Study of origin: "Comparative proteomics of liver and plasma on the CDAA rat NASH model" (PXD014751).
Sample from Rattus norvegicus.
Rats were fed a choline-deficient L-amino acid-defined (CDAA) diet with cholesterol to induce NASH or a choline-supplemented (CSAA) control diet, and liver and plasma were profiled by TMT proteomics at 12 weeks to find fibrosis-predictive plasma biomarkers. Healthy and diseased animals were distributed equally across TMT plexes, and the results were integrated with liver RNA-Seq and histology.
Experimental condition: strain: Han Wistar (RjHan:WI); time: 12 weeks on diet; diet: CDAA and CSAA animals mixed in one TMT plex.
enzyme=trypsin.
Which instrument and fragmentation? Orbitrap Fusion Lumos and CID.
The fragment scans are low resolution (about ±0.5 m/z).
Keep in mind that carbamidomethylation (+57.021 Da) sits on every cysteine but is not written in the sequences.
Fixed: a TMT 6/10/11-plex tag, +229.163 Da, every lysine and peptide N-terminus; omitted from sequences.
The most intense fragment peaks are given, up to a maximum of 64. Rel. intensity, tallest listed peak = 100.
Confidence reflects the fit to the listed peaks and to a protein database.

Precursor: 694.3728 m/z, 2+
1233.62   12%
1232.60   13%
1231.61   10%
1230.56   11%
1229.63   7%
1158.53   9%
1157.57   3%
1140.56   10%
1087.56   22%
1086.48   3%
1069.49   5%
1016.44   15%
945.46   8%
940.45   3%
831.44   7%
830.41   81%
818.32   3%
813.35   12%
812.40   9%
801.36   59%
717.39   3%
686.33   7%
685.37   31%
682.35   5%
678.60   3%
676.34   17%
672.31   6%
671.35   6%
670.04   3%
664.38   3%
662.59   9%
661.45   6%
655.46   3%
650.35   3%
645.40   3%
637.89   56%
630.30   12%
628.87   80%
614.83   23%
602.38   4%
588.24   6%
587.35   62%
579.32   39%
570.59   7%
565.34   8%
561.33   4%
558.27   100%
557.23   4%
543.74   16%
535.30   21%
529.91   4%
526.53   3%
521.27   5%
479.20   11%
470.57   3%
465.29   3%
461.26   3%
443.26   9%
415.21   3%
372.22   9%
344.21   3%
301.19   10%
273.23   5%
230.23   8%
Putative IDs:
1. AAADQDREAVL - secure
Formula: C55[13C]4H99N16[15N]O21; Theoretical neutral mass: 1386.7306 Da; Explained intensity: 67%; Bonds covered: 9 of 10; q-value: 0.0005; Source protein: Atypical kinase COQ8A, mitochondrial (Coq8a, Q5BJQ0); Taxon: Rattus norvegicus; Neutral mass: 1386.731 Da; Specificity: one end was not made by the enzyme
Ions assigned:
587.35  y5
830.41  y7 +QD
945.46  y8 +D
1016.44  y9 +A
1087.56  y10 +A
301.19  b1 +A
372.22  b2 +A
443.26  b3 +A
558.27  b4 +D
801.36  b6 +QD
479.20  b7^2 +R
1086.48  b8 +E
543.74  b8^2
1157.57  b9 +A
579.32  b9^2
628.87  b10^2 +V
812.40  y7-H2O
813.35  y7-NH3
940.45  b7-NH3
1140.56  b9-NH3
273.23  a1
344.21  a2
415.21  a3
685.37  parent-H2O^2
588.24  y5+i
831.44  y7+i